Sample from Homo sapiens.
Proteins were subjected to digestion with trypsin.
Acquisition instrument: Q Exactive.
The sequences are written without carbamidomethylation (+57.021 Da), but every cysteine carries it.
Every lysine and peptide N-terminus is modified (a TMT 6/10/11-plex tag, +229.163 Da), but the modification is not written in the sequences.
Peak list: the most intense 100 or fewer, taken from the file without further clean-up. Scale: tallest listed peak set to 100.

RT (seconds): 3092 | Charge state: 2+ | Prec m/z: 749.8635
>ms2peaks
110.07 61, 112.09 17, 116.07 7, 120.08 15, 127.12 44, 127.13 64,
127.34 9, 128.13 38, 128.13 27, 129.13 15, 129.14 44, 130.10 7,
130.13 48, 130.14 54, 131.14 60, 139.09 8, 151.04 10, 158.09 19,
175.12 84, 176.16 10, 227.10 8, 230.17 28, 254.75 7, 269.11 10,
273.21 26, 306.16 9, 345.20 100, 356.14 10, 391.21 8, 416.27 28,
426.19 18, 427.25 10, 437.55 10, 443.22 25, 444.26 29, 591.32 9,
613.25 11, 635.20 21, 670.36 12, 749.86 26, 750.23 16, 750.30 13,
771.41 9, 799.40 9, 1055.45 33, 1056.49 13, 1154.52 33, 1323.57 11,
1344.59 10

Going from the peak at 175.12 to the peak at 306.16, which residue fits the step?
Gap 131.04: methionine (M), residue mass 131.04.

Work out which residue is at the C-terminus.
Arginine, symbol R.

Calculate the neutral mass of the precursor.
With 1.00728 as the proton mass, (m/z − 1.00728) × 2 = 1497.712 Da.

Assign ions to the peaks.
110.07 imm. H, 112.09 imm. R-NH3, 127.12 reporter ion, 127.13 reporter ion, 128.13 reporter ion, 128.13 reporter ion, 129.13 reporter ion, 129.14 reporter ion, 130.13 reporter ion, 130.14 reporter ion, 131.14 reporter ion, 158.09 y1-NH3, 175.12 y1, 227.10 internal PE, 230.17 tag ion, 269.11 internal HM, 306.16 y2, 345.20 b1, 356.14 internal PEE, 416.27 a2, 426.19 y3-NH3, 443.22 y3, 444.26 b2, 613.25 internal PEEQE, 670.36 b4, 749.86 parent++, 750.30 internal PEEQEH, 771.41 a5, 799.40 b5, 1055.45 y8, 1056.49 b7, 1154.52 y9

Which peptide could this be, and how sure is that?
DVPEEQEHMR (prob. 99%)

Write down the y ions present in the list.
y1, y2, y3, y8 and y9.

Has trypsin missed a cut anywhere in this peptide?
Missed cleavages: none.

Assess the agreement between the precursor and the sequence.
Compared with the calculated m/z (749.8615), the error amounts to +2.6 ppm.